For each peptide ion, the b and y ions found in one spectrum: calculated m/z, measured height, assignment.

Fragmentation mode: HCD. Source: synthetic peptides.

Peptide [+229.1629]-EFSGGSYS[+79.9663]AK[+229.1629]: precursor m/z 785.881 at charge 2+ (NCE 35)
(376.28 1.00) = y1
(359.21 0.88) = b1
(447.31 0.60) = y2
(506.28 0.37) = b2
(707.36 0.24) = b5
(794.39 0.23) = b6
(593.31 0.21) = b3
(650.33 0.19) = b4
(957.45 0.13) = b7

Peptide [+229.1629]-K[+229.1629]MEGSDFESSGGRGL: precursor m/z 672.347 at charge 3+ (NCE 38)
(553.80 1.00) = b6(2+)
(633.33 0.29) = y7
(691.85 0.26) = b8(2+)
(909.44 0.26) = y9
(424.26 0.25) = b3(2+)
(627.33 0.19) = b7(2+)
(294.22 0.13) = b1(2+)
(762.37 0.10) = y8
(546.30 0.09) = y6
(735.37 0.08) = b9(2+)
(359.74 0.07) = b2(2+)
(452.77 0.07) = b4(2+)
(459.27 0.07) = y5
(189.12 0.06) = y2
(496.29 0.06) = b5(2+)
(1168.52 0.06) = y12
(587.43 0.05) = b1
(835.91 0.05) = b12(2+)
(132.10 0.04) = y1
(807.40 0.04) = b11(2+)
(1428.61 0.04) = y14
(778.89 0.03) = b10(2+)
(1024.47 0.03) = y10
(1106.59 0.03) = b6
(1297.57 0.03) = y13
(345.22 0.02) = y3
(402.25 0.02) = y4
(649.29 0.02) = y13(2+)
(1111.50 0.02) = y11
(718.47 0.01) = b2
(847.51 0.01) = b3

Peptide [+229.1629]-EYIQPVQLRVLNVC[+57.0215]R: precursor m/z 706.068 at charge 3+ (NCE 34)
(175.12 1.00) = y1
(763.42 0.97) = b4
(635.36 0.63) = b3
(522.28 0.56) = b2
(359.21 0.52) = b1
(841.99 0.41) = b12(2+)
(879.50 0.39) = y14(2+)
(677.39 0.31) = y11(2+)
(678.90 0.27) = b9(2+)
(760.41 0.27) = y6
(661.35 0.24) = y5
(971.54 0.22) = b14(2+)
(891.53 0.21) = b13(2+)
(797.96 0.20) = y13(2+)
(741.42 0.16) = y12(2+)
(548.26 0.15) = y4
(959.54 0.13) = b6
(335.15 0.11) = y2
(784.97 0.11) = b11(2+)
(728.43 0.10) = b10(2+)
(434.22 0.08) = y3
(515.30 0.08) = y8(2+)
(458.76 0.06) = y7(2+)
(579.33 0.05) = y9(2+)
(1087.60 0.04) = b7

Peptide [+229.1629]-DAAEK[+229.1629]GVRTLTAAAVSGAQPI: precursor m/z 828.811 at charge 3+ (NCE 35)
(229.15 1.00) = y2
(907.53 0.36) = b14(2+)
(872.01 0.19) = b13(2+)
(957.06 0.17) = b15(2+)
(1029.09 0.17) = b17(2+)
(1064.61 0.16) = b18(2+)
(1128.64 0.14) = b19(2+)
(1000.58 0.08) = b16(2+)
(132.10 0.06) = y1
(836.49 0.06) = b12(2+)
(345.20 0.05) = b1
(616.31 0.03) = b4
(800.97 0.03) = b11(2+)
(416.23 0.02) = b2
(487.27 0.02) = b3
(643.39 0.02) = b8(2+)
(750.45 0.02) = b10(2+)
(1030.59 0.02) = b6
(973.57 0.01) = b5

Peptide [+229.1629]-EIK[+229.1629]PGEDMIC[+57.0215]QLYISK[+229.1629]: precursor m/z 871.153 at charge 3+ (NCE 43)
(614.35 1.00) = b7(2+)
(463.31 0.59) = y2
(359.21 0.43) = b1
(376.28 0.32) = y1
(576.39 0.26) = y3
(679.87 0.19) = b8(2+)
(739.46 0.18) = y4
(472.30 0.17) = b2
(415.28 0.15) = b3(2+)
(829.55 0.13) = b3
(556.84 0.08) = b6(2+)
(736.42 0.07) = b9(2+)
(852.54 0.05) = y5
(1227.70 0.05) = b7
(492.32 0.04) = b5(2+)
(1070.58 0.04) = y14(2+)
(816.43 0.03) = b10(2+)
(880.46 0.03) = b11(2+)
(1140.63 0.02) = y7
(463.81 0.01) = b4(2+)
(980.60 0.01) = y6
(1358.74 0.01) = b8

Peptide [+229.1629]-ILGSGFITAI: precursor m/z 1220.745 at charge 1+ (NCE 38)
(343.25 1.00) = b1
(657.41 0.68) = b5
(804.48 0.67) = b6
(456.34 0.49) = b2
(513.36 0.35) = b3
(600.39 0.32) = b4
(917.57 0.21) = b7
(1018.61 0.10) = b8
(1089.65 0.03) = b9
(203.14 0.01) = y2

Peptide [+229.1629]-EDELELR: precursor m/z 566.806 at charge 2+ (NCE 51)
(474.24 1.00) = b2
(175.12 0.89) = y1
(603.28 0.78) = b3
(288.20 0.48) = y2
(359.21 0.19) = b1
(716.37 0.10) = b4
(659.37 0.08) = y5
(530.33 0.07) = y4
(417.25 0.03) = y3
(774.40 0.03) = y6
(845.41 0.03) = b5

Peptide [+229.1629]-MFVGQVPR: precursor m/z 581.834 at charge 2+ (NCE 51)
(508.28 1.00) = b2
(361.21 0.88) = b1
(175.12 0.46) = y1
(272.17 0.41) = y2
(664.37 0.35) = b4
(607.35 0.34) = b3
(792.43 0.10) = b5
(556.32 0.07) = y5
(371.24 0.04) = y3
(655.39 0.03) = y6
(802.46 0.03) = y7
(499.30 0.02) = y4

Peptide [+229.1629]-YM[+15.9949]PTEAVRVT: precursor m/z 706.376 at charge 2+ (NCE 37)
(674.38 1.00) = y6
(393.23 0.11) = b1
(872.48 0.06) = y8
(545.34 0.05) = y5
(1193.62 0.04) = b8
(540.27 0.03) = b2
(597.31 0.03) = b8(2+)
(938.45 0.02) = b6
(219.13 0.01) = y2
(375.24 0.01) = y3
(775.43 0.01) = y7
(867.41 0.01) = b5

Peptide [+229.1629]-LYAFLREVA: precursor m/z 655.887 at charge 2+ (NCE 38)
(724.42 1.00) = b4
(343.25 0.93) = b1
(497.31 0.77) = b6(2+)
(577.35 0.76) = b3
(968.52 0.70) = y8
(561.83 0.68) = b7(2+)
(506.32 0.53) = b2
(837.51 0.34) = b5
(611.36 0.33) = b8(2+)
(805.46 0.30) = y7
(734.42 0.17) = y6
(189.12 0.15) = y2
(474.27 0.12) = y4
(587.35 0.11) = y5
(318.17 0.02) = y3
(403.23 0.01) = y7(2+)

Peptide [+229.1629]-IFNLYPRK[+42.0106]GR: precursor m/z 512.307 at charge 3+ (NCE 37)
(604.37 1.00) = b3
(717.45 0.61) = b4
(596.83 0.27) = y9(2+)
(490.32 0.23) = b2
(343.25 0.22) = b1
(175.12 0.11) = y1
(655.40 0.11) = y5
(328.20 0.10) = y5(2+)
(680.90 0.10) = b9(2+)
(402.25 0.08) = y3
(880.51 0.07) = b5
(523.30 0.05) = y8(2+)
(409.74 0.04) = y6(2+)
(466.28 0.04) = y7(2+)
(567.34 0.03) = b7(2+)
(232.14 0.02) = y2
(818.46 0.02) = y6

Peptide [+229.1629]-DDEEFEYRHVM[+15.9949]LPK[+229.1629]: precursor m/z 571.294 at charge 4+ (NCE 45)
(473.33 1.00) = y2
(376.28 0.56) = y1
(657.30 0.53) = b8(2+)
(460.22 0.48) = b2
(589.27 0.35) = b3
(718.31 0.35) = b4
(725.83 0.19) = b9(2+)
(345.20 0.16) = b1
(237.17 0.13) = y2(2+)
(994.42 0.12) = b6
(865.38 0.07) = b5
(586.41 0.06) = y3
(775.36 0.05) = b10(2+)
(636.30 0.04) = b13(3+)
(1157.48 0.04) = b7
(1313.58 0.01) = b8

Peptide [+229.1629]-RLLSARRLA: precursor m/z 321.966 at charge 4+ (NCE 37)
(193.64 1.00) = b1(2+)
(393.75 0.62) = y7(2+)
(337.21 0.59) = y6(2+)
(463.81 0.47) = b6(2+)
(309.54 0.45) = b6(3+)
(359.24 0.42) = y3
(350.24 0.41) = b4(2+)
(450.29 0.31) = y8(2+)
(250.18 0.30) = b2(2+)
(306.72 0.30) = b3(2+)
(386.27 0.18) = b1
(385.76 0.17) = b5(2+)
(258.17 0.12) = y4(2+)
(293.69 0.11) = y5(2+)
(361.58 0.09) = b7(3+)
(203.14 0.07) = y2
(515.34 0.04) = y4
(673.41 0.04) = y6

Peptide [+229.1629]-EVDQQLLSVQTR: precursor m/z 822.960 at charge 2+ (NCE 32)
(573.31 1.00) = b3
(1072.61 0.90) = y9
(359.21 0.50) = b1
(1055.59 0.40) = b7
(829.43 0.30) = b5
(942.51 0.30) = b6
(1187.64 0.30) = y10
(1286.71 0.30) = y11
(175.12 0.20) = y1
(458.28 0.20) = b2
(590.33 0.20) = y5
(701.37 0.20) = b4
(816.49 0.20) = y7
(1142.63 0.20) = b8
(703.41 0.10) = y6
(944.55 0.10) = y8